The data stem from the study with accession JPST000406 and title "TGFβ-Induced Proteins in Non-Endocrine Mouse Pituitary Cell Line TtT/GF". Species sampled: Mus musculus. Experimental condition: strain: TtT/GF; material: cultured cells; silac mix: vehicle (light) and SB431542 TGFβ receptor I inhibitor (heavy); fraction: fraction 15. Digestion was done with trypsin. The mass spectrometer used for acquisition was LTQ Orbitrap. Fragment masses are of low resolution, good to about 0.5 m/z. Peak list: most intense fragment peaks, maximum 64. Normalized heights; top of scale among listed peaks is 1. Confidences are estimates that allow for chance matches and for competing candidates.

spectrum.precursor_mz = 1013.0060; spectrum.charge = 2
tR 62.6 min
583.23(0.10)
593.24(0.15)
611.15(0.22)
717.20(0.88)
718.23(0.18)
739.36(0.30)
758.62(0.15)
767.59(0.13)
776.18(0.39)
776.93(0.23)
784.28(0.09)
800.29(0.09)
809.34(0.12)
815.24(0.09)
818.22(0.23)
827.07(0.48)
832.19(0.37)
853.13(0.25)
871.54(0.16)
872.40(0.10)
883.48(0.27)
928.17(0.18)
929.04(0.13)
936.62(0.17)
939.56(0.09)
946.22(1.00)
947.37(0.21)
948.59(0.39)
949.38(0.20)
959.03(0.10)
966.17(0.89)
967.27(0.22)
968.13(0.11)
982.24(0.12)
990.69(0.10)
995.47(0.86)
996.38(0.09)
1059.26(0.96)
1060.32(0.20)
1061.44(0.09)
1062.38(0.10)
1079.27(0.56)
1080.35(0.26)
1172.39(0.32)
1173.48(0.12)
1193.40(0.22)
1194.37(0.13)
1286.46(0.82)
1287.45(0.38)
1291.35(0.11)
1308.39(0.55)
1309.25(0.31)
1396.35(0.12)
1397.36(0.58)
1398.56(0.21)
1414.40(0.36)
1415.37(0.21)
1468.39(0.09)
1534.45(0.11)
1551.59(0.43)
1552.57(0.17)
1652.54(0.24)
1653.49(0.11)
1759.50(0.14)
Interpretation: GAMITHQNIINDC(cam)SGFIK(+6)
Match probability: 99%
Chemical formula: C80[13C]6H139N25O27S2 | Bond coverage: 12 of 17 | Species: Mus musculus | Residues the ladder does not order: G1-M3, S14-F16, I17-K18
Fragment matches:
611.15,b6
717.20,y6
718.23,y6 isotope
776.18,y13^2
815.24,y7-17
827.07,y14^2
832.19,y7
853.13,b8
883.48,y15^2
928.17,y8-18
929.04,y8-18 isotope
946.22,y8
947.37,y8 isotope
966.17,b9
967.27,b9 isotope
1059.26,y9
1060.32,y9 isotope
1062.38,b10-17
1079.27,b10
1080.35,b10 isotope
1172.39,y10
1173.48,y10 isotope
1193.40,b11
1194.37,b11 isotope
1286.46,y11
1287.45,y11 isotope
1291.35,b12-17
1308.39,b12
1309.25,b12 isotope
1414.40,y12
1415.37,y12 isotope
1468.39,b13
1551.59,y13
1552.57,y13 isotope
1652.54,y14
1653.49,y14 isotope
1759.50,b16